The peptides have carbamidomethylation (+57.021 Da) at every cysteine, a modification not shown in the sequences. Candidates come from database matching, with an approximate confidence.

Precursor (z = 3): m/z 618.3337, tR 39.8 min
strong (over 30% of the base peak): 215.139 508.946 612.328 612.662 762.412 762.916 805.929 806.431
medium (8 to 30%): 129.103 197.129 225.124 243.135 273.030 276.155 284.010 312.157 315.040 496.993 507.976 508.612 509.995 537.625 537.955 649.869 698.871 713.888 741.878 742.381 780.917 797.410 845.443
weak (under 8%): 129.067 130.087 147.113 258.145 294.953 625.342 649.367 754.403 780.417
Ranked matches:
1. EISPEEPLRRLQEEK [0.90]
Chemical formula: C79H133N23O28; Calculated monoisotopic mass: 1851.9690 Da
Peak annotations:
806.431	y13^2 isotope
612.662	parent-17^3
805.929	y13^2
612.328	parent-18^3
215.139	a2
762.916	y12^2 isotope
762.412	y12^2
508.946	y12^3 isotope
508.612	y12^3
537.955	y13^3 isotope
537.625	y13^3
225.124	b2-18
312.157	b3-18
797.410	y13-17^2
129.103	y1-18
243.135	b2
780.917	b13-18^2 isotope
713.888	y11^2
276.155	y2
258.145	y2-18
649.367	y10^2
780.417	b13-18^2
130.087	y1-17
147.113	y1

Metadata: Sample origin: Homo sapiens. Cleaved with trypsin. Note that fragmentation was by HCD.